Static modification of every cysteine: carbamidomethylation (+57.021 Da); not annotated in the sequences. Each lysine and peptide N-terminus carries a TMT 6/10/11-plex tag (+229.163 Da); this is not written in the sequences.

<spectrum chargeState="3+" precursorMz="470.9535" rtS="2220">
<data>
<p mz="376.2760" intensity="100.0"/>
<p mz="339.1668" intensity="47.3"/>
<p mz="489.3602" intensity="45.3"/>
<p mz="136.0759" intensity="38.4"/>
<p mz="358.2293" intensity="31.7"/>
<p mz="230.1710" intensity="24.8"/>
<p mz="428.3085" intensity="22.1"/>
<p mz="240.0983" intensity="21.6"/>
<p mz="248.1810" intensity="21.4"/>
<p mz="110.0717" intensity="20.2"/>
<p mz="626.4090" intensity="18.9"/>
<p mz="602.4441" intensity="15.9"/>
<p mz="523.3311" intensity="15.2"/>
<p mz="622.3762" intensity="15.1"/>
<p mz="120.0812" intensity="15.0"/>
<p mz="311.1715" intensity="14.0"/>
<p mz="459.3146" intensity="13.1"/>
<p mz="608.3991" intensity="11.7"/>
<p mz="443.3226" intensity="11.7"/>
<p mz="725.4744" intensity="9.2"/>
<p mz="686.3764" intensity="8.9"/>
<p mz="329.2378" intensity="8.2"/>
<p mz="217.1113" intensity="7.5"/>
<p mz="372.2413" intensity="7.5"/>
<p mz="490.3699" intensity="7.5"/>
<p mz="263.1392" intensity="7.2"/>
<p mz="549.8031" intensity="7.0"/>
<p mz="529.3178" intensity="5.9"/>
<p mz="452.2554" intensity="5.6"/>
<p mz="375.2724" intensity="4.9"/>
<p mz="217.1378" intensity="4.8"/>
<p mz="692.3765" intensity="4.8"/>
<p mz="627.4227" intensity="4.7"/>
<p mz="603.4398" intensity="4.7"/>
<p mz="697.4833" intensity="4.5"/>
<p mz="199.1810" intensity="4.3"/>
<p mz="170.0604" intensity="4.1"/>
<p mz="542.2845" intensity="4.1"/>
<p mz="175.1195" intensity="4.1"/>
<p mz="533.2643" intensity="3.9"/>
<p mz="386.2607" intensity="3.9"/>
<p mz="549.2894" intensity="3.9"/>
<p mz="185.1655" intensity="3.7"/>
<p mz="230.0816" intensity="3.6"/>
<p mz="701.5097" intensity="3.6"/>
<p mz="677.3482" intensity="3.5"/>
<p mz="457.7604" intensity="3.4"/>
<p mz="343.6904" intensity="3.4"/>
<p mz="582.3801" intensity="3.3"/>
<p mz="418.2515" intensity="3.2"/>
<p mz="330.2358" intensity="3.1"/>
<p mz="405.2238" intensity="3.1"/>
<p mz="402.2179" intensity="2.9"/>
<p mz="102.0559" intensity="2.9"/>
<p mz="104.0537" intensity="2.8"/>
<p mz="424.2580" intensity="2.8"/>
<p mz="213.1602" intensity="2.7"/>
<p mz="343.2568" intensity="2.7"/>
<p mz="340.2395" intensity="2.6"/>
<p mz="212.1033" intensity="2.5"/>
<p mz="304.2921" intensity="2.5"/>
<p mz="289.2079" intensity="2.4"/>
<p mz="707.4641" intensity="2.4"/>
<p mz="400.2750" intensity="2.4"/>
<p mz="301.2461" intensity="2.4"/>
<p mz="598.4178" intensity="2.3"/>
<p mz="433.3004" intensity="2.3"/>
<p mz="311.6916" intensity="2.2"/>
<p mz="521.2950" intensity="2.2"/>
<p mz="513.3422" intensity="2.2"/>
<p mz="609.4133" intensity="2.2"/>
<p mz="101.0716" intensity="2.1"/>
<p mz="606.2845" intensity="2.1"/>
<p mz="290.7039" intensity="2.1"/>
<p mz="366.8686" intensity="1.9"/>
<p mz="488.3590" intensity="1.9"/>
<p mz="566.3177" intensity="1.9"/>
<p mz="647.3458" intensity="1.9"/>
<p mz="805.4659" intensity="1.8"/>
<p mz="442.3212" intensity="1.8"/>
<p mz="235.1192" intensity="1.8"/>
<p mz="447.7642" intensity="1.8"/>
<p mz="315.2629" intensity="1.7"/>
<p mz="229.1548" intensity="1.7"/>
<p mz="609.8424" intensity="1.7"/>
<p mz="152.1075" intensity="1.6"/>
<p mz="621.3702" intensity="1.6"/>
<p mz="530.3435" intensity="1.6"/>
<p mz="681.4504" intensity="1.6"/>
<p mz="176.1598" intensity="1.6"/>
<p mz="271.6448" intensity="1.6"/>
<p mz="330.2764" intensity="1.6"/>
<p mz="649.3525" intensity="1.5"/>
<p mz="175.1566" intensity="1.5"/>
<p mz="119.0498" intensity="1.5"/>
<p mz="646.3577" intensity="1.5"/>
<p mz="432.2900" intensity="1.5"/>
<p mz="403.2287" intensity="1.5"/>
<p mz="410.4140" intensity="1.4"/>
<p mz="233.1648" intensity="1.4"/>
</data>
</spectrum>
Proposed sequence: VVPTVYM[+15.9949]K 0.90
Mass error: +2.0 ppm
Explained intensity: 38%
Cleavages seen: 5 of 7
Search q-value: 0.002
Protein: Endoplasmic reticulum-Golgi intermediate compartment protein (Ergic3, D3ZU83)
Protein's organism: Rattus norvegicus
Measured neutral mass: 1409.839 Da
Order taken from the database: P3-T4, Y6-M7
Fragment ions: 104.0537 -> imm. M; 136.0759 -> imm. Y; 230.1710 -> whole tag; 301.2461 -> a1; 311.6916 -> y3-CH4SO^2; 329.2378 -> b1; 343.6904 -> y3^2; 376.2760 -> y1; 428.3085 -> b2; 459.3146 -> y2-CH4SO; 608.3991 -> b4-H2O; 622.3762 -> y3-CH4SO; 626.4090 -> b4; 686.3764 -> y3; 697.4833 -> a5; 707.4641 -> b5-H2O; 725.4744 -> b5

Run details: Sample source (organism): Rattus norvegicus. Sample details: material: adenohypophysis; multiplexed conditions: negative control and GnRH (gonadorelin) treated. The enzyme used for digestion was trypsin. MS2 spectra: HCD, acquired on Q Exactive HF.